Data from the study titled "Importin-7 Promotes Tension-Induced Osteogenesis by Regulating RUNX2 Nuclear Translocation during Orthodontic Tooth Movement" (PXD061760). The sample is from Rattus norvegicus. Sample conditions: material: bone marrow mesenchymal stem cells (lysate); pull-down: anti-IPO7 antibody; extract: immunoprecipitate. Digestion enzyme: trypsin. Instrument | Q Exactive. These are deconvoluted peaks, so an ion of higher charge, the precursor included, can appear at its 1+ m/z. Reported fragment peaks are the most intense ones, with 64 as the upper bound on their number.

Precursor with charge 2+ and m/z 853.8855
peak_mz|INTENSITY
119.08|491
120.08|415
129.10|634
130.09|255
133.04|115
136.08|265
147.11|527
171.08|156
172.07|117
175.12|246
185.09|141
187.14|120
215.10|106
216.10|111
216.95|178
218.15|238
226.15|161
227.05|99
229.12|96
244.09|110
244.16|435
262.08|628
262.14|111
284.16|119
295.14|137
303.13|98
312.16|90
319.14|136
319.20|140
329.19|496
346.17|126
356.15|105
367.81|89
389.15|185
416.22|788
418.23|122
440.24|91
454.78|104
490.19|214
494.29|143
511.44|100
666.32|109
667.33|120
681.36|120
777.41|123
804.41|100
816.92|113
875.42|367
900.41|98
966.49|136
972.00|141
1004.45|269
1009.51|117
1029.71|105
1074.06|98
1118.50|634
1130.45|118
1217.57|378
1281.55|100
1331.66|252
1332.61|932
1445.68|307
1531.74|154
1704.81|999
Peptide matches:
#1 TC[+57.0215]IDVNEC[+57.0215]WISPGR - very high
Modifications: carbamidomethylation on C2 and carbamidomethylation on C8 | Molecular formula: C71H111N21O24S2 | Monoisotopic mass: 1705.7552 Da | Share of listed intensity explained: 38% | Cleavages seen: 9 of 13 | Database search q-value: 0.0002 | Protein match: Fibulin-2 (Fbln2, G3V6X1) | Location: 936-949 | Residues whose order the peaks leave open: T1-C2, C8-I10, P12-G13
Assigned peaks:
1332.61 → y11
416.22 → y4
1118.50 → y9
262.08 → b2
329.19 → y3
1217.57 → y10
875.42 → y7
1445.68 → y12
1004.45 → y8
175.12 → y1
490.19 → b4
389.15 → internal C[+57.0215]ID
133.04 → imm C(cam)
312.16 → y3-NH3